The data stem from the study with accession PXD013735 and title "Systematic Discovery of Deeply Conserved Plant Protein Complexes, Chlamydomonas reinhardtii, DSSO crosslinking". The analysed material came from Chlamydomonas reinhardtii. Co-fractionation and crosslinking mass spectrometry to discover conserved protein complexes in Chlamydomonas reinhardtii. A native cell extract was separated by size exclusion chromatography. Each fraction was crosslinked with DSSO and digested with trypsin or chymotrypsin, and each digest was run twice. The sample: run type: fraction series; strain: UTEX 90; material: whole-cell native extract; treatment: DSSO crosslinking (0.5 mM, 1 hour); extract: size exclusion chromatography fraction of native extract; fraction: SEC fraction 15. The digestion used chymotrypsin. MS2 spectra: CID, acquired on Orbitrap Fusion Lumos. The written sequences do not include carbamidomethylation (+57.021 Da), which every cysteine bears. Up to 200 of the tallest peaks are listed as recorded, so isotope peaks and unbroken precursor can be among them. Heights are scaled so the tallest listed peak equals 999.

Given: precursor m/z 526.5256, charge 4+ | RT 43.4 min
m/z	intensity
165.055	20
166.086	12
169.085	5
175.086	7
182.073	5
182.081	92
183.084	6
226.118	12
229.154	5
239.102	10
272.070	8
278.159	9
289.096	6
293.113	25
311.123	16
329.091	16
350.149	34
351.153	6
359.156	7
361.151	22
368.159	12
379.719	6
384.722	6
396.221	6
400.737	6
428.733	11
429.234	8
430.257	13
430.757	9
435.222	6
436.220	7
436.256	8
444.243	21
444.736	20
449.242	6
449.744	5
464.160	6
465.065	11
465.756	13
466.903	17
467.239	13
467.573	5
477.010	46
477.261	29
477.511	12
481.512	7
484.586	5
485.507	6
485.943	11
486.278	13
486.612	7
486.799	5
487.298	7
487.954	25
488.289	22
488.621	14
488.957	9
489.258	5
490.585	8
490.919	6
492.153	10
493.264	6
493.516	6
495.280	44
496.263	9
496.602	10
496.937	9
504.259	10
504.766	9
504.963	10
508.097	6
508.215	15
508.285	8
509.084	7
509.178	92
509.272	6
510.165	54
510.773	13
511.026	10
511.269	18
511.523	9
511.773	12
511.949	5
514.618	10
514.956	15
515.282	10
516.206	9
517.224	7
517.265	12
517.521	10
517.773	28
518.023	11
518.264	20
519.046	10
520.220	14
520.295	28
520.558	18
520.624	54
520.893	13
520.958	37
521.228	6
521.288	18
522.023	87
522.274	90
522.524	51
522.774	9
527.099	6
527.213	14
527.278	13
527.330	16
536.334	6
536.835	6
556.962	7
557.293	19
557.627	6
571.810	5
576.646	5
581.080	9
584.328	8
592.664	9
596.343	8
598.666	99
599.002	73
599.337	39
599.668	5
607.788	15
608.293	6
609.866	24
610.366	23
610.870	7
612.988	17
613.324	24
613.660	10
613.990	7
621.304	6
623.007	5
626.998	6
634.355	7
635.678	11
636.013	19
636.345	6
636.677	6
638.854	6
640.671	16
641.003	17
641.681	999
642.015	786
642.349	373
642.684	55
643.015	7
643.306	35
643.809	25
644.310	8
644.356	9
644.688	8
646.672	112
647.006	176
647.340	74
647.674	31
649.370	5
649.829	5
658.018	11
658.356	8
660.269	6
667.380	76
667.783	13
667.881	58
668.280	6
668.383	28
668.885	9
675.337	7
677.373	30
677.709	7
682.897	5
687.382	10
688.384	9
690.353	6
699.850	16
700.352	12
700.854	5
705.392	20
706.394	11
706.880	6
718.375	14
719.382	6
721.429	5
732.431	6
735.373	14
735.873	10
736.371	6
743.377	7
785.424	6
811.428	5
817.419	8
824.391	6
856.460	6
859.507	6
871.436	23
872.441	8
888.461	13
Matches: {"RQAGADADKATEALAKAPATF": "likely, 65%"}
Annotation: 166.086 is y1, 400.737 is y8-H2O^2+, 435.222 is y4, 436.256 is y9-H2O^2+, 466.903 is b14^3+, 467.239 is b14^3+ isotope, 467.573 is b14^3+ 2nd isotope, 490.585 is b15^3+, 490.919 is b15^3+ isotope, 522.023 is prec-H2O^4+, 522.274 is prec-NH3^4+, 522.524 is prec-NH3^4+ isotope, 522.774 is prec-NH3^4+ 2nd isotope, 556.962 is b17^3+, 607.788 is b12^2+, 608.293 is b12^2+ isotope, 612.988 is b19^3+, 613.324 is b19^3+ isotope, 613.660 is b19^3+ 2nd isotope, 613.990 is b19^3+ 3rd isotope, 634.355 is y6, 643.306 is b13^2+, 643.809 is b13^2+ isotope, 644.310 is b13^2+ 2nd isotope, 646.672 is b20^3+, 647.006 is b20^3+ isotope, 647.340 is b20^3+ 2nd isotope, 647.674 is b20^3+ 3rd isotope, 687.382 is y7-H2O, 688.384 is y7-H2O isotope, 699.850 is b14^2+, 700.352 is b14^2+ isotope, 700.854 is b14^2+ 2nd isotope, 705.392 is y7, 706.394 is y7 isotope, 735.373 is b15^2+, 735.873 is b15^2+ isotope, 736.371 is b15^2+ 2nd isotope